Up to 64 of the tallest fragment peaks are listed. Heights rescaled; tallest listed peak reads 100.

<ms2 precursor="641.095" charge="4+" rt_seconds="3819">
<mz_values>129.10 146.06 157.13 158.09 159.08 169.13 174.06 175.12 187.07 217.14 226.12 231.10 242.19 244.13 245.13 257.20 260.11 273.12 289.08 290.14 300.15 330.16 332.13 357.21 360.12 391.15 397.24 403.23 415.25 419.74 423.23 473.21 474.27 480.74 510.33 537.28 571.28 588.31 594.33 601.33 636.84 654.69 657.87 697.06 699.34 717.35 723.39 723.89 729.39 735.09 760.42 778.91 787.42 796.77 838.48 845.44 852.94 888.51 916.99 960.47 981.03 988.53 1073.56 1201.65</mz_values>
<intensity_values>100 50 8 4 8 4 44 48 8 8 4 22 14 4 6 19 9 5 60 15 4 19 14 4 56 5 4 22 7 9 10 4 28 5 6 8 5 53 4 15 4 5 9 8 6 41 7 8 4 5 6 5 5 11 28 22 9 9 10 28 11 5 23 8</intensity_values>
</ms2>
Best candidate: (ac)-MDAIKKKMQMLKLDKENAIDR (confidence 0.50); or (ac)-MDAIKKKMQMLKLDKENALDR (confidence 0.50)
The sequence fits with Ile and with Leu.
Peak identities for the first candidate: b2+ = 289.08, b3+ = 360.12, y5+ = 588.31, a1+ = 146.06, y1+ = 175.12, b1+ = 174.06, y6+ = 717.35, y4+ = 474.27, y8+ = 960.47, y9+ = 1073.56, y3+ = 403.23, y7+ = 845.44, int(KK) = 257.20, y2+ = 290.14, y10++ = 601.33, a3+ = 332.13, int(IK) = 242.19, y16++ = 981.03, y20+++ = 796.77, y7++ = 423.23, y15++ = 916.99, int(MQ) = 260.11, y14++ = 852.94, y11++ = 657.87, y17+++ = 697.06, int(ML-CO) = 217.14, y10+ = 1201.65, int(DA-CO) = 159.08, int(DA) = 187.07, y12++ isotope = 723.89, y9++ = 537.28, y12++ = 723.39, y6-H2O+ = 699.34, int(ML) = 245.13, y13-NH3++ = 778.91, y13++ = 787.42, y5-NH3+ = 571.28, b8+ = 988.53, y2-NH3+ = 273.12, y8++ = 480.74, int(MQM) = 391.15, b4+ = 473.21, int(DAI) = 300.15, int(KLD) = 357.21, y1-NH3+ = 158.09, int(DK) = 244.13, parent-NH3++++ = 636.84, b6+ = 729.39

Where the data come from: The specimen is from Homo sapiens. Experimental condition: clinical group: histologically normal; time: adult; material: rectum; extract: basic reversed-phase peptide fractionation; method: basic reversed-phase fractionation, LTQ Orbitrap Elite; fraction: 06. Enzyme used for proteolysis: trypsin. Ions fragmented via HCD.